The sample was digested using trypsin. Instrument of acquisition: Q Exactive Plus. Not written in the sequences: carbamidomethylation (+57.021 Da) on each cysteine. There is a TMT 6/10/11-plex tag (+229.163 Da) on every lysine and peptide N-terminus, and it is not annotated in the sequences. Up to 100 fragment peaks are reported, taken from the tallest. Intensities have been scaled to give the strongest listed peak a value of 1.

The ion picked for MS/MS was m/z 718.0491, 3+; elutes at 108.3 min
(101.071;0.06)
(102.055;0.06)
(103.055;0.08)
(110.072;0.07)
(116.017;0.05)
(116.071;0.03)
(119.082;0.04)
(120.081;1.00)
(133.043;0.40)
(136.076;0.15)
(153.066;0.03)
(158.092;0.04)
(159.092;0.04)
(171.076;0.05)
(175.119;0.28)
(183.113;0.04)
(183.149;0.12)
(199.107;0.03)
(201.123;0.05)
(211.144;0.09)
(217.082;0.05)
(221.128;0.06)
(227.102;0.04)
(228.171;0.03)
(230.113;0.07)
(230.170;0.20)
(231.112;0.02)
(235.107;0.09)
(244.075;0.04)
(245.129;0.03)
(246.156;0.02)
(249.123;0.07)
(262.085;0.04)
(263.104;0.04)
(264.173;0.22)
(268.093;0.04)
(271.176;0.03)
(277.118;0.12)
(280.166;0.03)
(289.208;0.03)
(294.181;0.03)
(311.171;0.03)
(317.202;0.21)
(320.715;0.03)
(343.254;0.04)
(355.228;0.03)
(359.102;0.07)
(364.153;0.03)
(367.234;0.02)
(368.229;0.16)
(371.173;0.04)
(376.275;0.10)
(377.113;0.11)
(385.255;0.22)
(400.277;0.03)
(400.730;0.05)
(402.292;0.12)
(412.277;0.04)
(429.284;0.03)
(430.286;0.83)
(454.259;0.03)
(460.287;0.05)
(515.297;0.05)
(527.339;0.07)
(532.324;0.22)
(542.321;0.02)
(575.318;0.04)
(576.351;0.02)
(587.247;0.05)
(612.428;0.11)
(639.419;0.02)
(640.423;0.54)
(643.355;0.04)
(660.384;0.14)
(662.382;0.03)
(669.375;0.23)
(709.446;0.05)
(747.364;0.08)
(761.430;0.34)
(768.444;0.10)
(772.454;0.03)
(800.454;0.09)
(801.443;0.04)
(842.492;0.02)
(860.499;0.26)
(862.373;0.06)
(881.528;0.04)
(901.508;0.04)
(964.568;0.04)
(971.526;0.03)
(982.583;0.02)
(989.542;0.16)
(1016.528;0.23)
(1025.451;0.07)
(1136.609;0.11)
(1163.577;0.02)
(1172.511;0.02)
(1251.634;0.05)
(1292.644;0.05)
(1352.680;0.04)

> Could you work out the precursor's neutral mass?
2151.125 Da, from (m/z − 1.00728) × 3.

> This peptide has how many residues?
16 residues long.

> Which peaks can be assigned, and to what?
175.12 is y1 +R; 385.26 is y3 +PL; 532.32 is y4 +F; 660.38 is y5 +Q; 761.43 is y6 +T; 860.50 is y7 +V; 989.54 is y8 +E; 1136.61 is y9 +F; 1251.63 is y10 +D; 1352.68 is y11 +T; 317.20 is b1 +S; 430.29 is b2 +I; 527.34 is b3 +P; 640.42 is b4 +I; 800.45 is b5 +C; 901.51 is b6 +T; 1016.53 is b7 +D; 1292.64 is b9 +FE; 158.09 is y1-NH3; 271.18 is y2-NH3; 368.23 is y3-NH3; 515.30 is y4-NH3; 643.36 is y5-NH3; 842.49 is y7-H2O; 971.53 is y8-H2O; 412.28 is b2-H2O; 289.21 is a1; 402.29 is a2; 612.43 is a4; 772.45 is a5; 183.11 is int(VT-H2O); 183.15 is int(IP-CO); 201.12 is int(VT); 211.14 is int(IP); 217.08 is int(TD); 230.11 is int(TQ); 235.11 is int(DF-CO); 244.08 is int(CT-H2O); 245.13 is int(FP); 249.12 is int(FE-CO); 262.09 is int(CT); 263.10 is int(DF); 277.12 is int(FE); 359.10 is int(CTD-H2O); 364.15 is int(TDF); 371.17 is int(PIC); 377.11 is int(CTD); 587.25 is int(PICTD); 101.07 is imm(Q); 102.06 is imm(E); 120.08 is imm(F); 133.04 is imm(C(cam)); 230.17 is whole tag

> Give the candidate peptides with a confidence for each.
SIPICTDFEVTQFPLR
Chance of being right: 0.99